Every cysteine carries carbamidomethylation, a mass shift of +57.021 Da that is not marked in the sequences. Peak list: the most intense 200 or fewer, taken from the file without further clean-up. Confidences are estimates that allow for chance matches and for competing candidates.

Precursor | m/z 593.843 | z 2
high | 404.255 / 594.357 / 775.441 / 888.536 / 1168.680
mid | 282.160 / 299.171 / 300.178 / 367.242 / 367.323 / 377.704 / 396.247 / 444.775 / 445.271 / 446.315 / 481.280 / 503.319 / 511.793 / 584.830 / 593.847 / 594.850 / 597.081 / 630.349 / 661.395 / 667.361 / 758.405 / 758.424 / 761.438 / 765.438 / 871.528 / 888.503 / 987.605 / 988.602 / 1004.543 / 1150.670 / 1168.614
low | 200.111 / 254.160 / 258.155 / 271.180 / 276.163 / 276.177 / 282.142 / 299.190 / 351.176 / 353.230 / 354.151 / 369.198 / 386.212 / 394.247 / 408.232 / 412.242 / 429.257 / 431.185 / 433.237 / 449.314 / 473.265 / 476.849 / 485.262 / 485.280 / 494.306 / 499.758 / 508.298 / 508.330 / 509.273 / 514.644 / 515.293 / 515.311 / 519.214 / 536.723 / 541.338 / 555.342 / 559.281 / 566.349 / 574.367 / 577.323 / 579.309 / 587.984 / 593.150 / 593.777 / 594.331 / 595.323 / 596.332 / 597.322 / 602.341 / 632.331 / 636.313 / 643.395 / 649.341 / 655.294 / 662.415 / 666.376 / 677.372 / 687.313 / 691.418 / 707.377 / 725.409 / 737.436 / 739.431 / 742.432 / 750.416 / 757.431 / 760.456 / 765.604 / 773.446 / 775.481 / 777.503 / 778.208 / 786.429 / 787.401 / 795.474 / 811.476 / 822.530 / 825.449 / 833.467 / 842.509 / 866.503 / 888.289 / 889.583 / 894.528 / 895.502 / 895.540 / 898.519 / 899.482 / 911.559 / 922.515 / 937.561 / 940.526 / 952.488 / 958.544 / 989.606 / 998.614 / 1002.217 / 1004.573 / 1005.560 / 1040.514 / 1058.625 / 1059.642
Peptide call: QAVLNSAVKEK (confidence 0.99)
Mods: none
Elemental formula: C51H91N15O17
Theoretical neutral mass: 1185.6717 Da
Intensity explained: 36%
Bond coverage: 9 of 10
Order taken from the database: E10-K11
Ions assigned: 271.180 [a3]; 276.163 [y2]; 282.142 [b3-NH3]; 299.171 [b3]; 394.247 [b4-H2O]; 404.255 [y3]; 494.306 [y9++]; 503.319 [y4]; 508.298 [b5-H2O]; 509.273 [b5-NH3]; 511.793 [b10-H2O++]; 574.367 [y5]; 584.830 [precursor-H2O++]; 593.847 [precursor++]; 643.395 [y6-H2O]; 661.395 [y6]; 666.376 [b7-H2O]; 667.361 [b7-NH3]; 757.431 [y7-H2O]; 758.405 [y7-NH3]; 765.438 [b8-H2O]; 775.441 [y7]; 888.503 [y8]; 894.528 [b9-NH3]; 987.605 [y9]; 988.602 [y9 13C]; 989.606 [y9 13C2]; 1058.625 [y10]

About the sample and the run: Species sampled: Arabidopsis thaliana. Recorded for this sample: material: seedlings; time: 10 days; extract: anti-GFP immunoprecipitation. Protease used: trypsin. Instrument = timsTOF Pro; fragmentation = CID.